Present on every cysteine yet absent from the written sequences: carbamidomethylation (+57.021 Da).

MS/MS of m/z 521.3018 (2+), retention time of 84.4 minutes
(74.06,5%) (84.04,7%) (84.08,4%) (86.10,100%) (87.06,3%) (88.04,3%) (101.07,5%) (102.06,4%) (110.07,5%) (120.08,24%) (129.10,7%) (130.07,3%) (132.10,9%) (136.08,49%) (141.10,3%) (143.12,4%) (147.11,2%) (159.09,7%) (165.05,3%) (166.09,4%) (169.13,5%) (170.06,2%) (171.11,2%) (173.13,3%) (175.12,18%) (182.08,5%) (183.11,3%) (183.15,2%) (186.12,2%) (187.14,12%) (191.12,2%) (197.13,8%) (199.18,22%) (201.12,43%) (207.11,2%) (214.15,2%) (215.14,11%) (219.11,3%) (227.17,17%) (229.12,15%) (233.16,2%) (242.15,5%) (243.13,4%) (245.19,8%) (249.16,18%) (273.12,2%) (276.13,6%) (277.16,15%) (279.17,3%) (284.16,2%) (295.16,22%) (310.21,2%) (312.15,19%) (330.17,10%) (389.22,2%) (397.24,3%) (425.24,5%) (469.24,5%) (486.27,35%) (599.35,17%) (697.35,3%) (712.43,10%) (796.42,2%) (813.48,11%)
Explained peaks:
* 175.12 = y1
* 389.22 = y3
* 486.27 = y4
* 599.35 = y5
* 712.43 = y6
* 813.48 = y7
* 229.12 = b2
* 330.17 = b3
* 273.12 = y2-NH3
* 469.24 = y4-NH3
* 312.15 = b3-H2O
* 425.24 = b4-H2O
* 88.04 = a1
* 201.12 = a2
* 169.13 = internal PV-CO
* 187.14 = internal LT-CO
* 197.13 = internal PV
* 199.18 = internal LL-CO
* 215.14 = internal LT
* 227.17 = internal LL
* 310.21 = internal LPV
* 74.06 = imm(T)
* 86.10 = imm(L/I)
Interpretation: DLTLLPVDR
Assignment confidence: 99%
Close rivals: none in contention
Chemical formula: C46H80N12O15 | Error: +2.3 ppm | Intensity explained: 59% | Source protein: Aminopeptidase (npepps, A0A8M1NSE3) | Location: 562-570 | Taxon: Danio rerio | Order taken from the database: D1-L2, V7-D8

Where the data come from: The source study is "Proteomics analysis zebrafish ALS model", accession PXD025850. The sample is from Danio rerio. Larvae lysed, TCA/acetone precipitation, urea, DTT reduction, iodoacetamide alkylation, trypsin digestion, C18 ZipTip cleanup; Easy-nLC II nanoLC on C18 column coupled to Q Exactive, data-dependent top17, 140 min gradient. Experimental condition: material: whole larvae; time: 6 days post fertilization. Protease for the digest: trypsin. The peptides were measured on Q Exactive.